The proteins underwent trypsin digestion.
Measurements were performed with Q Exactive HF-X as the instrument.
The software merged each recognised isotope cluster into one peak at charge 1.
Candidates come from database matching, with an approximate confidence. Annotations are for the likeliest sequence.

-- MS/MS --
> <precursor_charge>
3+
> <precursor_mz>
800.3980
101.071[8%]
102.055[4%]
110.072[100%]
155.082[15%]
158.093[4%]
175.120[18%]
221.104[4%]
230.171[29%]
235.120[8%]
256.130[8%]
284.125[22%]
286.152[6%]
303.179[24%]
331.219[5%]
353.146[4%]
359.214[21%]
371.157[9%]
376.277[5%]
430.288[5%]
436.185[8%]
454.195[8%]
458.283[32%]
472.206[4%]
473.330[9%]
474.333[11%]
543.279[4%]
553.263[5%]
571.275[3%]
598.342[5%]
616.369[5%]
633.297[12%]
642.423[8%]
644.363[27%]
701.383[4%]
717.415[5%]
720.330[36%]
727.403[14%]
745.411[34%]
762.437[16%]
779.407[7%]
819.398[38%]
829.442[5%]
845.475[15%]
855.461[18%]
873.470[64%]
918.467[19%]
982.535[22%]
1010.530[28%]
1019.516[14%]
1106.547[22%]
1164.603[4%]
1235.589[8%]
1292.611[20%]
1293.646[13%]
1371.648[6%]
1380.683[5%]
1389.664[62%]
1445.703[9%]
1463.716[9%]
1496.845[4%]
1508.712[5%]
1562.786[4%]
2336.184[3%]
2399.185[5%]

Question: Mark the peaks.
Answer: 175.120 (y1) | 303.179 (y2) | 633.297 (y6) | 720.330 (y7) | 819.398 (y8) | 918.467 (y9) | 1019.516 (y10) | 1106.547 (y11) | 1235.589 (y12) | 1292.611 (y13) | 1389.664 (y14) | 359.214 (b1) | 458.283 (b2) | 644.363 (b3) | 745.411 (b4) | 873.470 (b5) | 1010.530 (b6) | 1164.603 (b8) | 1293.646 (b9) | 1380.683 (b10) | 158.093 (y1-NH3) | 286.152 (y2-NH3) | 1371.648 (y14-H2O) | 1508.712 (y15-H2O) | 727.403 (b4-H2O) | 855.461 (b5-H2O) | 1463.716 (b11-H2O) | 1562.786 (b12-H2O) | 331.219 (a1) | 430.288 (a2) | 616.369 (a3) | 717.415 (a4) | 845.475 (a5) | 982.535 (a6) | 2399.185 (precursor) | 155.082 (internal PG) | 235.120 (internal HP) | 284.125 (internal PGE) | 371.157 (internal PGES) | 472.206 (internal PGEST) | 571.275 (internal PGESTV) | 101.071 (immonium Q) | 102.055 (immonium E) | 110.072 (immonium H) | 230.171 (whole tag)

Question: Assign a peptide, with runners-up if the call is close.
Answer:
#1 [+229.1629]-EVWTQHPGESTVVSGGSEQR, 0.99

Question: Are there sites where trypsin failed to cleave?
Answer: Missed sites: 0.

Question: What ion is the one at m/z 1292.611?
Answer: m/z 1292.611 corresponds to y13, i.e. the last 13 residues (GESTVVSGGSEQR), charge 1+.

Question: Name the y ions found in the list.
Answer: y1, y2, y6, y7, y8, y9, y10, y11, y12, y13 and y14.

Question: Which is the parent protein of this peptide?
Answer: Cytoplasmic dynein 2 intermediate chain 1 (DYNC2I1, Q8WVS4), residues 553 to 572.